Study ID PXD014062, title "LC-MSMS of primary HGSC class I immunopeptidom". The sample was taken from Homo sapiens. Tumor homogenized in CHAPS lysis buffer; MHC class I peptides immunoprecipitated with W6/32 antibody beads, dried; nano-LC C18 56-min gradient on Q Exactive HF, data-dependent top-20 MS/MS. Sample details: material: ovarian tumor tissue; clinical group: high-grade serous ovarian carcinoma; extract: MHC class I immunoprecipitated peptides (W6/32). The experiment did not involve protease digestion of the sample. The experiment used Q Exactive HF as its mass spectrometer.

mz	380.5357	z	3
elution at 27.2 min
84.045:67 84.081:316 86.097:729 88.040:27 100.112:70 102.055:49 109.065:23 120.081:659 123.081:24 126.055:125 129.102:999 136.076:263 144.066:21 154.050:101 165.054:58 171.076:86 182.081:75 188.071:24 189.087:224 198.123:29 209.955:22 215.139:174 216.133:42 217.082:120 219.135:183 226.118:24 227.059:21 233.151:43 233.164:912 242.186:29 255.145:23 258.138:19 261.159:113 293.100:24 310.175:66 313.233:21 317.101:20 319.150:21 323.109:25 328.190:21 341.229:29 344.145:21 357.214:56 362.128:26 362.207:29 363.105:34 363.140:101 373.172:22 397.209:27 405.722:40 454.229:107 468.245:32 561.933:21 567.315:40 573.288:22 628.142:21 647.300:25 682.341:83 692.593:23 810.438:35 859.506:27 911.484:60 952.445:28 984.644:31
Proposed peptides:
  SEIKDIGSKY (confidence 99%)
PTMs: none | Elemental formula: C50H82N12O18 | Precursor error: -1.5 ppm | Explained intensity: 35% | Cleavages seen: 8 of 9 | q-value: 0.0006 | Order not fixed by the main ion series: S1-E2
Fragment assignments: y1 at 182.081, y2 at 310.175, y3 at 397.209, y4 at 454.229, y5 at 567.315, y6 at 682.341, y7 at 810.438, y7²⁺ at 405.722, b2 at 217.082, b5 at 573.288, a2 at 189.087, int. IKD at 357.214, int. DIGS at 373.172, imm E-H2O at 84.045, imm K-NH3 at 84.081, imm L/I at 86.097, imm D at 88.040, imm E at 102.055, imm Y at 136.076